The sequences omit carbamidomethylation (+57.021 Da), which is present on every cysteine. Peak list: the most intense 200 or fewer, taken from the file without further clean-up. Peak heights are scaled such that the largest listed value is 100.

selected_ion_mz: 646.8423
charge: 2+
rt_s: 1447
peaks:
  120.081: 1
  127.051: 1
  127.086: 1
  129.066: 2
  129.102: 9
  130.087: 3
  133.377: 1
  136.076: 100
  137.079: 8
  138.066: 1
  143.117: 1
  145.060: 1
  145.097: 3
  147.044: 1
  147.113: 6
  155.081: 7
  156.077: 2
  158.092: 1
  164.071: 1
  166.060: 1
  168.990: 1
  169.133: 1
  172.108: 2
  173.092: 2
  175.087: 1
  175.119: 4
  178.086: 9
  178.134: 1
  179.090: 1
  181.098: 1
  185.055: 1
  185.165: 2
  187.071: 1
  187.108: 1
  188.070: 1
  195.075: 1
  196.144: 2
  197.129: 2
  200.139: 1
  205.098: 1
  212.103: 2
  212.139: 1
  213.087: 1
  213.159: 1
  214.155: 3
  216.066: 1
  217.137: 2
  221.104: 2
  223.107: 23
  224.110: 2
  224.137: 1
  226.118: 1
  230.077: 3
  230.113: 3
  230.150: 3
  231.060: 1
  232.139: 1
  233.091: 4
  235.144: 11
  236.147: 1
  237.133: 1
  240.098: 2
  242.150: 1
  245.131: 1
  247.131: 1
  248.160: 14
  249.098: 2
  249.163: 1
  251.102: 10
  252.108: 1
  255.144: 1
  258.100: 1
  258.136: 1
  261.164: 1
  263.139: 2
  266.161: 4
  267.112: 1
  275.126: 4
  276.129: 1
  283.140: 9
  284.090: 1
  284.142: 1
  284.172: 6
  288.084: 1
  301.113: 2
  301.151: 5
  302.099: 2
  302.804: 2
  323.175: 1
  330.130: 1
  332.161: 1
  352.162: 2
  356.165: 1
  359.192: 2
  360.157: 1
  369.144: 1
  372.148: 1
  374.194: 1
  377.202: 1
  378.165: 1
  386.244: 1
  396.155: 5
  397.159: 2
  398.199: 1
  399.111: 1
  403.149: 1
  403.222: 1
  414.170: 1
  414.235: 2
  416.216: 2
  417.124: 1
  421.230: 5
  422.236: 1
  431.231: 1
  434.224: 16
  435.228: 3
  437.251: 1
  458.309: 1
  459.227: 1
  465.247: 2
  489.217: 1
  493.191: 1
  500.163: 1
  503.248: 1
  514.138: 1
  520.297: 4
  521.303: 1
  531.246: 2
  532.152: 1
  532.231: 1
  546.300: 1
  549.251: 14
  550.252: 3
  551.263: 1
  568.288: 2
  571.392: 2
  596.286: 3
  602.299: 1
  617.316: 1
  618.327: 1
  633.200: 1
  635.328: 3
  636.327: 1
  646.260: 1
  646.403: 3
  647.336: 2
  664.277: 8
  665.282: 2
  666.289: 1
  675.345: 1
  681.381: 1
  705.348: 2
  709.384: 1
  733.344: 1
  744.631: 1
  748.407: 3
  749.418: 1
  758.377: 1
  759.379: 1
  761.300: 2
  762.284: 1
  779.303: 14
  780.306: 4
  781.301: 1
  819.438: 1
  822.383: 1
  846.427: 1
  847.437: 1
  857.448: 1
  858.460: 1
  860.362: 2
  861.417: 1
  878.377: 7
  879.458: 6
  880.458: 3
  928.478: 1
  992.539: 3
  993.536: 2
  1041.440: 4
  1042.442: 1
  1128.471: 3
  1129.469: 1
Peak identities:
* 129.102 = y1-H2O
* 130.087 = y1-NH3
* 145.097 = a2
* 147.113 = y1
* 155.081 = b2-H2O
* 173.092 = b2
* 266.161 = y2-H2O
* 283.140 = b3-H2O
* 284.142 = b3-H2O M+1
* 284.172 = y2
* 301.151 = b3
* 403.222 = y3-H2O
* 414.235 = b4
* 421.230 = y3
* 422.236 = y3 M+1
* 520.297 = y4
* 521.303 = y4 M+1
* 617.316 = y5-H2O
* 635.328 = y5
* 636.327 = y5 M+1
* 748.407 = y6
* 879.458 = y7
* 880.458 = y7 M+1
* 992.539 = y8
* 993.536 = y8 M+1
Candidates:
  ATQIMLDVHHK [0.99]
Bonds covered: 9 of 10
Order not shown by the fragments: A1-T2

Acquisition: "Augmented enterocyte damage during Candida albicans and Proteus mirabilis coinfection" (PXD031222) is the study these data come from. Species listed for the study: Candida albicans and Proteus mirabilis HI4320. Recorded for this sample: strain: HI4320; medium: KBM cell culture medium; treatment: none (unconditioned medium); time: 5 h. The sample was digested using trypsin. The peptides were measured on Q Exactive HF.